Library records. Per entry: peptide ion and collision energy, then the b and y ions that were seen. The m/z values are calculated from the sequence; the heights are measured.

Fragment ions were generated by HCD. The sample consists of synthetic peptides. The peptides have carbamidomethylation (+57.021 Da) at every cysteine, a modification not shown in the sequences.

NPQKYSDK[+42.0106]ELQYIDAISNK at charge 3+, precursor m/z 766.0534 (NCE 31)
147.113 30 y1
212.103 13 b2
261.156 26 y2
340.162 12 b3
348.188 71 y3
461.272 28 y4
468.257 12 b4
502.246 15 b8++
532.309 34 y5
566.767 42 b9++
623.309 18 b10++
631.320 16 b5
647.336 72 y6
687.338 20 b11++
718.352 5 b6
760.420 78 y7
833.379 20 b7
923.483 100 y8
1003.484 6 b8
1018.502 7 b17++
1051.542 37 y9
1132.527 25 b9
1164.626 18 y10
1245.611 14 b10

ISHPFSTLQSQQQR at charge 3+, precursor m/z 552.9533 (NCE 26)
175.119 7 y1
216.122 1 y3++
280.151 4 y4++
303.178 12 y2
323.667 10 y5++
338.182 10 b3
385.695 5 b7++
387.696 8 y6++
431.236 28 y3
435.235 1 b4
442.237 7 b8++
444.238 2 y7++
506.267 9 b9++
549.783 4 b10++
559.295 25 y4
582.303 4 b5
646.327 100 y5
660.339 1 y11++
669.336 4 b6
770.383 43 b7
772.384 5 y13++
774.385 48 y6
883.467 23 b8
887.469 2 y7
1011.526 11 b9

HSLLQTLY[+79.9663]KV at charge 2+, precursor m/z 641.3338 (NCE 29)
225.098 71 b2
246.181 50 y2
338.182 34 b3
451.266 30 b4
489.211 53 y3
579.325 28 b5
582.794 10 b9++
602.295 14 y4
680.373 13 b6
703.343 33 y5
793.457 47 b7
944.485 39 y7
1036.486 100 b8
1057.569 62 y8
1144.601 61 y9

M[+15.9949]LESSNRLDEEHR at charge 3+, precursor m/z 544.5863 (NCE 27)
175.119 3 y1
261.127 15 b2
312.178 7 y2
390.169 7 b3
534.763 3 y8++
570.263 4 y4
578.279 8 y9++
621.795 49 y10++
685.290 2 y5
686.316 100 y11++
742.858 19 y12++

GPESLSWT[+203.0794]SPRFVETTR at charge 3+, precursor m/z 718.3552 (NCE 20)
155.081 8 b2
284.124 14 b3
371.156 11 b4
377.214 3 y3
484.240 20 b5
503.277 3 y8++
546.793 19 y9++
571.272 8 b6
698.857 17 y10++
757.352 3 b7
791.897 24 y11++
835.413 100 y12++
891.955 18 y13++
935.471 28 y14++
999.992 11 y15++

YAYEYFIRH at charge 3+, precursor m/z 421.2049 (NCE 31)
156.077 100 y1
235.108 43 b2
286.669 5 y4++
312.178 13 y2
368.200 7 y5++
398.171 2 b3
425.262 22 y3
432.722 4 y6++
527.214 2 b4
549.772 4 y8++
572.330 26 y4
735.394 39 y5
864.436 25 y6
1027.500 2 y7

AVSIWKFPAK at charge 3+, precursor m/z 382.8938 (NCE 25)
147.113 11 y1
171.113 21 b2
218.150 3 y2
258.145 1 b3
315.203 21 y3
388.726 38 y6++
445.268 13 y7++
462.271 25 y4
488.784 100 y8++
538.319 20 y9++
590.366 20 y5
776.445 67 y6
889.529 3 y7
976.561 2 y8

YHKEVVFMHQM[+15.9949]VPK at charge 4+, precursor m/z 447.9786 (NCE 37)
147.113 43 y1
244.166 100 y2
279.637 3 b4++
301.130 66 b2
329.171 10 b5++
343.234 9 y3
378.197 33 y6++
378.706 12 b6++
411.216 2 y10+++
429.224 10 b3
433.882 3 b10+++
443.717 10 y7++
490.269 7 y4
517.252 9 y8++
517.760 8 b8++
558.267 30 b4
566.786 2 y9++
586.289 7 b9++
618.328 14 y5
650.319 12 b10++
657.336 21 b5
755.387 15 y6
756.404 9 b6
886.427 3 y7
1034.513 2 b8

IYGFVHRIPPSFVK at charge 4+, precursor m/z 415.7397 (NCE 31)
147.113 62 y1
197.128 6 y3++
246.181 25 y2
277.155 8 b2
291.829 2 b7+++
329.524 4 b8+++
334.176 4 b3
337.697 21 y6++
359.190 15 b6++
360.882 2 y9+++
393.250 17 y3
393.905 6 y10+++
394.239 6 y7++
437.240 21 b7++
442.928 4 y11+++
461.935 15 y12+++
472.290 10 y8++
480.282 17 y4
493.782 4 b8++
516.289 17 y13+++
540.819 58 y9++
542.309 6 b9++
577.334 33 y5
590.353 44 y10++
634.351 2 b11++
663.888 33 y11++
674.387 58 y6
692.398 100 y12++
787.471 8 y7
873.473 12 b7
943.572 2 y8

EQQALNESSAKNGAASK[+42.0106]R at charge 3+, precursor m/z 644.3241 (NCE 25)
252.150 1 y4++
258.108 12 b2
386.167 2 b3
432.257 5 y3
437.249 7 y8++
457.204 4 b4
472.767 2 y9++
503.294 12 y4
516.283 7 y10++
559.799 18 y11++
570.288 2 b5
574.331 5 y5
624.321 18 y12++
631.352 8 y6
681.342 100 y13++
737.884 74 y14++
745.395 6 y7
773.403 74 y15++
837.432 66 y16++

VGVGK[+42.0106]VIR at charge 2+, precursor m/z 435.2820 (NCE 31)
157.097 18 b2
175.119 10 y1
256.166 2 b3
279.192 2 y4++
288.203 6 y2
307.703 3 y5++
357.237 6 y6++
387.271 12 y3
483.293 2 b5
557.377 10 y4
614.398 100 y5
713.467 26 y6
770.488 90 y7

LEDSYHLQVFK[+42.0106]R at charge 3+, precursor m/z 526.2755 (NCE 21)
243.134 16 b2
358.161 1 b3
485.285 2 y7++
492.293 2 y3
566.817 2 y8++
591.361 2 y4
610.333 7 y9++
667.846 100 y10++
719.420 2 y5
732.367 37 y11++
832.504 1 y6

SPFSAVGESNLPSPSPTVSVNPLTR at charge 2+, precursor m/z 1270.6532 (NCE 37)
175.119 12 y1
185.092 12 b2
276.167 4 y2
332.160 22 b3
419.193 10 b4
486.303 26 y4
490.230 21 b5
589.298 14 b6
600.346 11 y5
646.320 4 b7
699.415 5 y6
775.362 7 b8
786.447 18 y7
862.394 2 b9
885.515 5 y8
976.437 3 b10
986.563 3 y9
1083.616 17 y10
1089.521 3 b11
1170.648 2 y11
1267.700 31 y12
1354.733 6 y13
1451.785 100 y14
1564.869 9 y15
1678.912 3 y16
1765.944 7 y17
1952.008 8 y19

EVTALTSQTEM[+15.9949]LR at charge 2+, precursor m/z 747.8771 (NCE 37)
175.119 97 y1
229.118 61 b2
288.203 47 y2
330.166 33 b3
401.203 28 b4
435.238 17 y3
564.281 19 y4
665.329 42 y5
880.419 94 y7
981.467 100 y8
1094.551 33 y9
1165.588 22 y10
1266.636 28 y11